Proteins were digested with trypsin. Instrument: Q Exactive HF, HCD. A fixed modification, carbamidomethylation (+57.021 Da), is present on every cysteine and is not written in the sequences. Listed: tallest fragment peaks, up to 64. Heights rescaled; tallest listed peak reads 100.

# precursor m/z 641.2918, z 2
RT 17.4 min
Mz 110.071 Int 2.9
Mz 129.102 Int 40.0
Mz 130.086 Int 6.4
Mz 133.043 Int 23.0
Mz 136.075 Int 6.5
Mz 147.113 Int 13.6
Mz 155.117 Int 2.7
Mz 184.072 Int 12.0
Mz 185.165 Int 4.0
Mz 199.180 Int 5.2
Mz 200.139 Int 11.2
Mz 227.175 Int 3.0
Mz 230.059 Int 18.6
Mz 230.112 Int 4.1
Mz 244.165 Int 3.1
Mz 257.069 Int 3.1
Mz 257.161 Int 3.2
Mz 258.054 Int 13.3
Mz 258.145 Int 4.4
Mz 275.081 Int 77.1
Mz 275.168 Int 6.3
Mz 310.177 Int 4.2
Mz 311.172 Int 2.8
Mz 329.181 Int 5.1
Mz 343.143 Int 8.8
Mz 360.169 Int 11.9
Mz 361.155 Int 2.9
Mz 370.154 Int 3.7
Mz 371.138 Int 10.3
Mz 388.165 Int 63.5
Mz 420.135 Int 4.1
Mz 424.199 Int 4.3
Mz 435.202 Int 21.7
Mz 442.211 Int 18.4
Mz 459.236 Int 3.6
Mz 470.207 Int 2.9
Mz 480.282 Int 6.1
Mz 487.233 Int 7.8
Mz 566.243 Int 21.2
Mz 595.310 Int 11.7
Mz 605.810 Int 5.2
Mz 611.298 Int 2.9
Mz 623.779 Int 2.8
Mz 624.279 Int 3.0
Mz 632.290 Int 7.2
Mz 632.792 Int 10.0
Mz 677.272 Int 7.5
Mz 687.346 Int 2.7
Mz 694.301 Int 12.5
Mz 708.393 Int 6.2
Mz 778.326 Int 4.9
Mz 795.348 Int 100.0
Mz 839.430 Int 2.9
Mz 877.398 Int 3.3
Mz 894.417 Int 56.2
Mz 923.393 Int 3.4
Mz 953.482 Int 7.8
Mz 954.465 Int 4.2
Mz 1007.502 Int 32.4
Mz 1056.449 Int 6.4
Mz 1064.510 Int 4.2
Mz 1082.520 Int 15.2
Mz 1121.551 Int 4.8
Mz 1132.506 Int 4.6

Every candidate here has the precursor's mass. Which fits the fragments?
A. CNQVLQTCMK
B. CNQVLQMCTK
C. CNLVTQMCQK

(C)
Matches among the b and y ions: 4 for A, 4 for B and 12 for C.

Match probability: 0.99
Interpreted peaks:
y(1)-H2O: 129.102
y(1)-NH3: 130.086
a(1): 133.043
y(1): 147.113
internal TQ: 230.112
b(2)-H2O: 257.069
y(2)-H2O: 257.161
b(2)-NH3: 258.054
y(2)-NH3: 258.145
b(2): 275.081
y(2): 275.168
internal VTQ-H2O: 311.172
internal VTQ: 329.181
internal TQM-H2O: 343.143
a(3): 360.169
internal TQM: 361.155
b(3)-H2O: 370.154
b(3)-NH3: 371.138
b(3): 388.165
internal QMC: 420.135
y(3): 435.202
a(4): 459.236
b(4)-NH3: 470.207
b(4): 487.233
y(4): 566.243
precursor-H2O 2+: 632.290
precursor-H2O 2+ 13C: 632.792
y(5)-NH3: 677.272
y(5): 694.301
y(6)-NH3: 778.326
y(6): 795.348
y(7)-NH3: 877.398
y(7): 894.417
y(8): 1007.502
y(9): 1121.551